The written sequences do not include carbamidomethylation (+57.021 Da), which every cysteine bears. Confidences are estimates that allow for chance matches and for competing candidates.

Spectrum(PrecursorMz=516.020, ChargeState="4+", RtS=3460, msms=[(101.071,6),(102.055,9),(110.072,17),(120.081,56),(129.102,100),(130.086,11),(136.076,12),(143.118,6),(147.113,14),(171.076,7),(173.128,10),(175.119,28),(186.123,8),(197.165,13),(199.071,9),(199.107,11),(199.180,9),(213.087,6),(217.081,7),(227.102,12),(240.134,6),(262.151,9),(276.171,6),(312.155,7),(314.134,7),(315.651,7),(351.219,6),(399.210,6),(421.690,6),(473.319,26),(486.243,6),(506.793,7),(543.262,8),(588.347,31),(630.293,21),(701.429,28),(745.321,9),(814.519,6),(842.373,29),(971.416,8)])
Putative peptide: KILPESFFKEPDSGSHSR
Match probability: 0.90
Modifications: none
Chemical formula: C92H141N25O29
Theoretical neutral mass: 2060.0327 Da
Matched intensity: 38%
From protein: WW domain-containing transcription regulator protein 1 (WWTR1, Q9GZV5)
Species: Homo sapiens
Observed mass: 2060.051 Da
Ion assignments:
  120.08 F immonium
  842.37 y8
  175.12 y1
  630.29 y6
  110.07 H immonium
  262.15 y2
  102.06 E immonium
  745.32 y7
  971.42 y9
  543.26 y5
  315.65 y6++
  314.13 int PES
  486.24 y4
  421.69 y8++
  399.21 y3

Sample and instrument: organism=Homo sapiens. The sample: strain: HUVEC (primary human umbilical vein endothelial cells); material: endothelial cells; treatment: interleukin 1-beta; extract: cytoplasmic fraction; method: Q Exactive, data-dependent acquisition, label-free. Digestion: trypsin. The data were collected using HCD fragmentation.